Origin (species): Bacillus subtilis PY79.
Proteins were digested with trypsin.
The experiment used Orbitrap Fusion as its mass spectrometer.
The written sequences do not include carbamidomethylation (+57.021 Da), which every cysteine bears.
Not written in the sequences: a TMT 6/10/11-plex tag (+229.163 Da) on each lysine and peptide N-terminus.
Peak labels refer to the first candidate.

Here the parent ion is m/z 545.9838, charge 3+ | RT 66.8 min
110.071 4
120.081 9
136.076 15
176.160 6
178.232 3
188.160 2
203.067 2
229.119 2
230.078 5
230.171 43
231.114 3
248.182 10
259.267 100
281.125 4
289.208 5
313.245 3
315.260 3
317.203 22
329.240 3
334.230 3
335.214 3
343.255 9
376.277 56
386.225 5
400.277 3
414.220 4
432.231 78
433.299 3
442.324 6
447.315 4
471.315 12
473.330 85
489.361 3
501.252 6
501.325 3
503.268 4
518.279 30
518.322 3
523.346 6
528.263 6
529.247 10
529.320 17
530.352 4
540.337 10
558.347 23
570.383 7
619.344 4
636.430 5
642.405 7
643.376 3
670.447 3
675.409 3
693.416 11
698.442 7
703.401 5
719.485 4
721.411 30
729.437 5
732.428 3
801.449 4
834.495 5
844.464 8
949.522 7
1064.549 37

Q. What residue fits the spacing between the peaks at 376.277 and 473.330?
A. The step is 97.053; proline (P) has residue mass 97.053 and matches it.

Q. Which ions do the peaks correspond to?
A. 376.277 y1 +K | 473.330 y2 +P | 343.255 b1 +L | 471.315 b2 +Q | 558.347 b3 +S | 721.411 b4 +Y | 834.495 b5 +I | 949.522 b6 +D | 1064.549 b7 +D | 335.214 y4-H2O^2 | 540.337 b3-H2O | 703.401 b4-H2O | 315.260 a1 | 530.352 a3 | 693.416 a4 | 136.076 Y immonium | 230.171 whole tag

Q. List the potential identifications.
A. LQSYIDDVPK [very strong]

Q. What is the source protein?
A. Septation ring formation regulator EzrA (ezrA, O34894), residues 208 to 217.

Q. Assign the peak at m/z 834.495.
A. m/z 834.495 is identified as b5, representing the first 5 residues (LQSYI), charge 1+.

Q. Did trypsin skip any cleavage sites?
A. None present.

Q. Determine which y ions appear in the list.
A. y1 and y2.